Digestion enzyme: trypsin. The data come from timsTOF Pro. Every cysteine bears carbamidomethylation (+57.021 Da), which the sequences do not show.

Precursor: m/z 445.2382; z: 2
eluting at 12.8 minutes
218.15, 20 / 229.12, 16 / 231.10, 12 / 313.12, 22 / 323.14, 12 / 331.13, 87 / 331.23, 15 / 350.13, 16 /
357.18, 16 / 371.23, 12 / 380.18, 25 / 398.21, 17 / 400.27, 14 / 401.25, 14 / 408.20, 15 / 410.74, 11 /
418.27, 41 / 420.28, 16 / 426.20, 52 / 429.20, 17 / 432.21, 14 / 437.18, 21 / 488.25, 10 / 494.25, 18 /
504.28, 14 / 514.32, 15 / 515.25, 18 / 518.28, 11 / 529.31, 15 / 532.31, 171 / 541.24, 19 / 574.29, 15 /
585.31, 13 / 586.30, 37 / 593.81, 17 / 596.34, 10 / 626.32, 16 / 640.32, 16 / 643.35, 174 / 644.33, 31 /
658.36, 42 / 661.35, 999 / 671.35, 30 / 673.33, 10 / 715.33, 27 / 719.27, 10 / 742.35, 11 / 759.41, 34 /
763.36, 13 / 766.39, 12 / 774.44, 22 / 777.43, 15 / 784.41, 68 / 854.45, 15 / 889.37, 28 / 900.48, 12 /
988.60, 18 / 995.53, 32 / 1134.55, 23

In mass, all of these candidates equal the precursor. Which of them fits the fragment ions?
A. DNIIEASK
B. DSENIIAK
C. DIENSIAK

Candidate C, DIENSIAK.

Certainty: confident
Labelled peaks:
218.15,y2
229.12,b2
313.12,int(ENS-H2O)
331.13,int(ENS)
331.23,y3
357.18,int(IEN)
418.27,y4
532.31,y5
643.35,y6-H2O
644.33,y6-NH3
661.35,y6
774.44,y7